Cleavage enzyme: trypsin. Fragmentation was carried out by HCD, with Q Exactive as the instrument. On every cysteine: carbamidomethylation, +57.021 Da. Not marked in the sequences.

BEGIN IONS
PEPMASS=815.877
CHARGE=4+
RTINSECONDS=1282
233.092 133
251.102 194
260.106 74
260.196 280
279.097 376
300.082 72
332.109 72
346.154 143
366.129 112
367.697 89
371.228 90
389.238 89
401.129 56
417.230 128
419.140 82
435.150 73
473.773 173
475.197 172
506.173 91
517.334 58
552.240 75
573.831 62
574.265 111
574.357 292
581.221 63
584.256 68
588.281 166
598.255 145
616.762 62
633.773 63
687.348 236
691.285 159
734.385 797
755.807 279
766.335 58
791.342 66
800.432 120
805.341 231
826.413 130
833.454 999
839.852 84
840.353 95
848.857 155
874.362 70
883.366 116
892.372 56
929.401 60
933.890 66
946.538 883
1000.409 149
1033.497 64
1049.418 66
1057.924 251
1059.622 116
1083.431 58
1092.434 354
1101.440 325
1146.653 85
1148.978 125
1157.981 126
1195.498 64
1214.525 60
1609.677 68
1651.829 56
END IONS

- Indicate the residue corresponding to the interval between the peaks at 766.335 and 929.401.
  Here the gap is 163.066, a match for tyrosine (Y) with its residue mass of 163.063.

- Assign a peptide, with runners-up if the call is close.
  YDSSQGKYEHADEVSSTDDSIIVCGKEIK (99%)

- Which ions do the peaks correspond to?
  - a2, 251.102
- int. VC, 260.106
- y2, 260.196
- b2, 279.097
- int. TDD, 332.109
- int. CGK, 346.154
- b3, 366.129
- y6++, 367.697
- y3-H2O, 371.228
- y3, 389.238
- y7++, 417.230
- int. STDD, 419.140
- b4-H2O, 435.150
- y8++, 473.773
- int. CGKE, 475.197
- y4, 517.334
- y10++, 573.831
- y5, 574.357
- b5, 581.221
- b10++, 598.255
- b11++, 633.773
- b12++, 691.285
- y6, 734.385
- b13++, 755.807
- b7, 766.335
- b14++, 805.341
- y15++, 826.413
- y7, 833.454
- b15-H2O++, 839.852
- b15-H2O++ isotope, 840.353
- b15++, 848.857
- b16-H2O++, 883.366
- b16++, 892.372
- b8, 929.401
- b17-H2O++, 933.890
- y8, 946.538
- b18++, 1000.409
- y19++, 1033.497
- b19-NH3++, 1049.418
- b19++, 1057.924
- y9, 1059.622
- b20-H2O++, 1092.434
- b20++, 1101.440
- y10, 1146.653
- b21-H2O++, 1148.978
- b21++, 1157.981
- b10, 1195.498
- b22++, 1214.525
- b14, 1609.677
- y15, 1651.829